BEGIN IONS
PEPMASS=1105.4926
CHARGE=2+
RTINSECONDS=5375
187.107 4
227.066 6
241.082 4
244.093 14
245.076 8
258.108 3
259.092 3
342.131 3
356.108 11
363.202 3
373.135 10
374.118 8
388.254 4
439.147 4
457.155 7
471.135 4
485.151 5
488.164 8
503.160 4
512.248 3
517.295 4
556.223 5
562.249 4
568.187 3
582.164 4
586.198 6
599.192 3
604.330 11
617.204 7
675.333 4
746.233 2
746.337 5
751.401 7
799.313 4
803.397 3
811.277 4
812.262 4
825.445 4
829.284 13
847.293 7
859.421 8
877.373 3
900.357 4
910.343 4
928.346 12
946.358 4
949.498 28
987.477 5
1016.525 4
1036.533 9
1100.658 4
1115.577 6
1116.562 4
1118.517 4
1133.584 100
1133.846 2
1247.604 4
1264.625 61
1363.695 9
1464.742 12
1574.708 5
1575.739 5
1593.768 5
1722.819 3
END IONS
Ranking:
* DQEDEETVMPSPTFSELQK - confident, 99%
Modified residues: none
Chemical formula: C93H144N22O38S
Calculated monoisotopic mass: 2208.9733 Da
Mass error: -1.2 ppm
Bond coverage: 14 of 18
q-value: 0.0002
Protein match: Paternally-expressed gene 3 protein (Peg3, A0A8I5Y6D0)
Protein's organism: Rattus norvegicus
Fragment annotation: 227.066 is b2-NH3, 241.082 is internal EE-H2O, 244.093 is b2, 245.076 is internal ED, 258.108 is internal QE, 259.092 is internal EE, 356.108 is b3-NH3, 373.135 is b3, 374.118 is internal EDE, 388.254 is y3, 471.135 is b4-NH3, 488.164 is b4, 503.160 is internal EDEE, 517.295 is y4, 562.249 is internal PTFSE, 599.192 is b5-H2O, 604.330 is y5, 617.204 is b5, 675.333 is internal PTFSEL, 751.401 is y6, 829.284 is b7-H2O, 847.293 is b7, 928.346 is b8-H2O, 946.358 is b8, 949.498 is y8, 1036.533 is y9, 1115.577 is y10-H2O, 1116.562 is y10-NH3, 1133.584 is y10, 1247.604 is y11-NH3, 1264.625 is y11, 1363.695 is y12, 1464.742 is y13, 1593.768 is y14, 1722.819 is y15

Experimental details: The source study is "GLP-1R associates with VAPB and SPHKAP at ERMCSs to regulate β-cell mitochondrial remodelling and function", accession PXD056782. Material from Rattus norvegicus was analysed. Sample details: material: beta cell line (insulinoma cells); extract: anti-FLAG co-immunoprecipitate, on-bead tryptic digest. Protein cleavage by trypsin. Data were collected with HCD fragmentation on Q Exactive.